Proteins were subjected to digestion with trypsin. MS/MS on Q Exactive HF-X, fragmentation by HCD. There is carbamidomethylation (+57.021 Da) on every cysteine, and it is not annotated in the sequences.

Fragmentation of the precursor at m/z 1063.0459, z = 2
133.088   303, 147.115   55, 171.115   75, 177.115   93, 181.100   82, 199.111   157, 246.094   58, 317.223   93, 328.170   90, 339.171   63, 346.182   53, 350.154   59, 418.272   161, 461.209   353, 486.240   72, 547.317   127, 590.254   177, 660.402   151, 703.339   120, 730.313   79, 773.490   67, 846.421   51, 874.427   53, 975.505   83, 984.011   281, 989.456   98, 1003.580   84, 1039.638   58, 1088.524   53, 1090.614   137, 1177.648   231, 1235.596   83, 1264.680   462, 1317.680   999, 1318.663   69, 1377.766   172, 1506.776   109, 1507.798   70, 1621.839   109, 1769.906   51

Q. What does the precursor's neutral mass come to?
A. Multiplying (m/z − 1.00728) by 2 gives a neutral mass of 2124.077 Da.

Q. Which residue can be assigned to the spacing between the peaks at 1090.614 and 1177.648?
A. Spacing 87.034 -> serine (S), residue mass 87.032.

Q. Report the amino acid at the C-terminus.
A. Lysine, symbol K.

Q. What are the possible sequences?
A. SAPTFDELSSSTEILETGIK [secure, 99%]

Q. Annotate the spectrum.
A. y1 = 147.115, int(GI) = 171.115, int(PT-H2O) = 181.100, int(PT) = 199.111, y3 = 317.223, int(PTF-H2O) = 328.170, b4-H2O = 339.171, int(PTF) = 346.182, y4 = 418.272, int(PTFD) = 461.209, b5-H2O = 486.240, y5 = 547.317, int(PTFDE) = 590.254, y6 = 660.402, int(PTFDEL) = 703.339, b7-H2O = 730.313, y7 = 773.490, y18-NH3²⁺ = 975.505, y18²⁺ = 984.011, y9 = 1003.580, y10 = 1090.614, y11 = 1177.648, y12 = 1264.680, y13 = 1377.766, y15 = 1621.839

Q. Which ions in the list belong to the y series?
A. y1, y3, y4, y5, y6, y7, y9, y10, y11, y12, y13, y15 and y18.